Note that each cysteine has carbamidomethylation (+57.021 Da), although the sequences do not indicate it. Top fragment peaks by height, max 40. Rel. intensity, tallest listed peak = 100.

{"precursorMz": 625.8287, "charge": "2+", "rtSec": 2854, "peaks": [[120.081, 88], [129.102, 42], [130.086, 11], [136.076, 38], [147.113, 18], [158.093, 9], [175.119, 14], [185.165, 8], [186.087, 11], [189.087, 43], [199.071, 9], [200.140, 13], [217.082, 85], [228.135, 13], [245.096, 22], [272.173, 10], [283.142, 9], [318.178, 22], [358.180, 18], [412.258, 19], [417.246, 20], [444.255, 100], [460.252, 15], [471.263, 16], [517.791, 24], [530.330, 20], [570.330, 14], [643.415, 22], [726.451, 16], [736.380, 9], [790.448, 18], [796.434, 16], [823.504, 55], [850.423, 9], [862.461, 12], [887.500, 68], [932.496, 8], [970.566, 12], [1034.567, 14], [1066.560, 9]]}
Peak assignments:
- y1 +K, 147.113
- y3 +GN, 318.178
- y4 +V, 417.246
- y5 +L, 530.330
- y6 +I, 643.415
- y7 +M[Oxidation], 790.448
- y8 +P, 887.500
- y8++, 444.255
- y9 +F, 1034.567
- y9++, 517.791
- b2 +SE, 217.082
- y1-H2O, 129.102
- y1-NH3, 130.086
- y7-CH4SO, 726.451
- y8-CH4SO, 823.504
- y8-CH4SO++, 412.258
- b2-H2O, 199.071
- a2, 189.087
- int(PM[Oxidation]), 245.096
- int(PM[Oxidation]I), 358.180
- int(PM[Oxidation]IL), 471.263
- int(PM[Oxidation]ILV), 570.330
- imm. F, 120.081
Leading candidate: SEFPM[Oxidation]ILVGNK (99%)
Modifications: oxidation on M5
Precursor mass error: +4.1 ppm
Matched intensity: 78%
Cleavages seen: 8 of 10
Neutral mass: 1249.643 Da
Residues whose order the peaks leave open: S1-E2, G9-N10

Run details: Sample conditions: organism: Colpophyllia natans; material: coral nubbin (tissue with skeleton). Digestion was done with trypsin. Mass spectrometer used: Orbitrap Fusion Lumos.